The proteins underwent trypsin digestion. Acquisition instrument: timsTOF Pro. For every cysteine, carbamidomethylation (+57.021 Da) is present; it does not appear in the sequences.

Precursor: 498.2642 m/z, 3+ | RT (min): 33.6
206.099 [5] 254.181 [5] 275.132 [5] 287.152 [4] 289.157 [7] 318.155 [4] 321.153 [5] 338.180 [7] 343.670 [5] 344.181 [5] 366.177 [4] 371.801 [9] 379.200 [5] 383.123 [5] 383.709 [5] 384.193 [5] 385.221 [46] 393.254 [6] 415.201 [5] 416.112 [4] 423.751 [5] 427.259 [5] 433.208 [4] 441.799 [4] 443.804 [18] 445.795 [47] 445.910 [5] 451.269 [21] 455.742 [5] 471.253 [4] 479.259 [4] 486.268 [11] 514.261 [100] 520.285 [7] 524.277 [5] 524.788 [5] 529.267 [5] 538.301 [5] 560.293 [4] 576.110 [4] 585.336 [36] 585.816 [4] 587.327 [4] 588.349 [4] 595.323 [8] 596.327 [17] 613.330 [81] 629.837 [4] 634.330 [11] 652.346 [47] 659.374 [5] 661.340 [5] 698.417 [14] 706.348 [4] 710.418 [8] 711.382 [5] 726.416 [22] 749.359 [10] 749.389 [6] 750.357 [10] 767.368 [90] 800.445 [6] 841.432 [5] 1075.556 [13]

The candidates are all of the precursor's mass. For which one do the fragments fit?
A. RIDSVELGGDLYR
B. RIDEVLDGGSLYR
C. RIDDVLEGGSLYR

Chosen: B (RIDEVLDGGSLYR). Matching the b and y ions to the spectrum gives 3 for A, 12 for B and 7 for C.

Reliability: confident, 99%
Identified fragments: y_5-H2O++ = 289.157, y_2-NH3 = 321.153, y_2 = 338.180, y_7++ = 384.193, b_3 = 385.221, y_3 = 451.269, a_4 = 486.268, b_4 = 514.261, y_4-H2O = 520.285, y_4 = 538.301, a_5 = 585.336, y_5 = 595.323, b_5 = 613.330, y_6-H2O = 634.330, y_6 = 652.346, a_6 = 698.417, b_6 = 726.416, y_7-H2O = 749.359, y_7 = 767.368, b_7 = 841.432